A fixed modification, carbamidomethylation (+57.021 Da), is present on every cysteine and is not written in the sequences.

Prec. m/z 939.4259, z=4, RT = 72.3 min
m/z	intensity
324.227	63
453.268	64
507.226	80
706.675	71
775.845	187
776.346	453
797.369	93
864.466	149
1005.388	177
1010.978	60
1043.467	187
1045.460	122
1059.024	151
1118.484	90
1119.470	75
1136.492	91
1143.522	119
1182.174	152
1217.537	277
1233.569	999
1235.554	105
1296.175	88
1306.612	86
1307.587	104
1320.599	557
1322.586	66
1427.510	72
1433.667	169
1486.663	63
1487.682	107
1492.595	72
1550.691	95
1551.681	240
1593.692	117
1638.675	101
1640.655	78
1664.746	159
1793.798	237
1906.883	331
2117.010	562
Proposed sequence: LVDGCYSHWVGGCFPLIEACLSPSGSGSEKENNK
How sure: fairly confident, 90%
Modified residues: only the fixed ones | Elemental formula: C161H244N44O54S3 | Matched intensity: 57% | Bonds covered: 10 of 33 | Protein match: Protein farnesyltransferase subunit beta (SMACR_07927, A0A8S8ZSZ3) | Species: Sordaria macrospora | Observed mass: 3753.674 Da | Order not fixed by the main ion series: L1-W9, G11-F14, P15-L16, P23-K34
Assigned peaks:
324.227	63	internal PLI
453.268	64	internal PLIE
507.226	80	unknown
706.675	71	unknown
775.845	187	unknown
776.346	453	unknown
797.369	93	y15^2+
864.466	149	unknown
1005.388	177	unknown
1010.978	60	unknown
1043.467	187	unknown
1045.460	122	unknown
1059.024	151	y20^2+
1118.484	90	b9
1119.470	75	y11-NH3
1136.492	91	unknown
1143.522	119	unknown
1182.174	152	unknown
1217.537	277	b10
1233.569	999	y12
1235.554	105	unknown
1296.175	88	unknown
1306.612	86	unknown
1307.587	104	unknown
1320.599	557	y13
1322.586	66	unknown
1427.510	72	unknown
1433.667	169	y14
1486.663	63	unknown
1487.682	107	unknown
1492.595	72	unknown
1550.691	95	unknown
1551.681	240	unknown
1593.692	117	y15
1638.675	101	b14
1640.655	78	unknown
1664.746	159	y16
1793.798	237	y17
1906.883	331	y18
2117.010	562	y20

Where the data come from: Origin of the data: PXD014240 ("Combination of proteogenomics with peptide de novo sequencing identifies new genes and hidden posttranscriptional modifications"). The analysed material came from Sordaria macrospora. Digestion: trypsin.